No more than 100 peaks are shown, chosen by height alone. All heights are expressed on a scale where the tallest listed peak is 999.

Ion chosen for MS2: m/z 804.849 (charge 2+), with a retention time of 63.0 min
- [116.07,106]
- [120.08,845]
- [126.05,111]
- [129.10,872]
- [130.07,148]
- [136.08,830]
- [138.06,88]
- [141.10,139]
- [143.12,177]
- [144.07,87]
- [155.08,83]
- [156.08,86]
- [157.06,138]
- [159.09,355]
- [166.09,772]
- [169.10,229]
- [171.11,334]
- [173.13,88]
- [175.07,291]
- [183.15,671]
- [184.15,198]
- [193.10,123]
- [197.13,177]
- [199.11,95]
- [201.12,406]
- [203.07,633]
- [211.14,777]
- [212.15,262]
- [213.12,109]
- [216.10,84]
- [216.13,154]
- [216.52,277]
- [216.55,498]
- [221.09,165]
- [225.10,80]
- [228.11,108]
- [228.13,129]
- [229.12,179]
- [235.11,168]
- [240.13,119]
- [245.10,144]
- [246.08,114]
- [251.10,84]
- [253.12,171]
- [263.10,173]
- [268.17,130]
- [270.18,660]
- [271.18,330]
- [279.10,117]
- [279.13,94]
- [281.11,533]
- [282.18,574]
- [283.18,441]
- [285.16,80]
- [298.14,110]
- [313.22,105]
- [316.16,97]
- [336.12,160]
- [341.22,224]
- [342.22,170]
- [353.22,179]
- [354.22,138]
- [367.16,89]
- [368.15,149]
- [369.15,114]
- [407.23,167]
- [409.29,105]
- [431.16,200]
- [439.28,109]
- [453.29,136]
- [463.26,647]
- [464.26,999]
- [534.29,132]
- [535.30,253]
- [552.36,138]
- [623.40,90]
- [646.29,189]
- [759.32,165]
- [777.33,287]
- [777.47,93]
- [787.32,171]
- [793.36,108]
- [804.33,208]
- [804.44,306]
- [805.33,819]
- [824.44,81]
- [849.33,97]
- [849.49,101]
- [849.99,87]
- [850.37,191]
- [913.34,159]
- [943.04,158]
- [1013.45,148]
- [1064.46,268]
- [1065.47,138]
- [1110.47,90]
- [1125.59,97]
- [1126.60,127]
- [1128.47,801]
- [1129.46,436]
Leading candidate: KSPM[Oxidation]ADFGYDISDF (prob. 0.99)
Molecular formula: C72H101N15O25S | Calculated mass: 1607.6814 Da | Matched intensity: 24% | Bonds covered: 9 of 13
Ion assignments: 120.08 -> imm F; 136.08 -> imm Y; 166.09 -> y1; 199.11 -> b2-17; 216.13 -> b2; 263.10 -> y2-18; 281.11 -> y2; 336.12 -> internal-GYD; 368.15 -> y3; 646.29 -> b6; 759.32 -> y6; 793.36 -> b7; 850.37 -> b8; 1013.45 -> b9; 1110.47 -> b10-18; 1128.47 -> b10; 1129.46 -> b10 13C

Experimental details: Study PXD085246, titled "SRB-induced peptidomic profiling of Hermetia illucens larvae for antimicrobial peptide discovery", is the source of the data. The sample was taken from Hermetia illucens. Whole larvae collected 24 h after injection were ground in liquid nitrogen and lysed in 8 M urea with protease inhibitor, sonicated and centrifuged; peptides were collected by ultrafiltration and analysed by EASY-nLC 1200 nanoLC-MS/MS on a Q Exactive HF-X. Experimental condition: material: whole larvae; time: fifth-instar larvae, 24 h after challenge; treatment: untreated control; extract: 8 M urea lysate, ultrafiltration filtrate (peptides). No protease step here; the peptides were measured undigested. The instrument was Q Exactive HF-X, and the fragmentation method was HCD.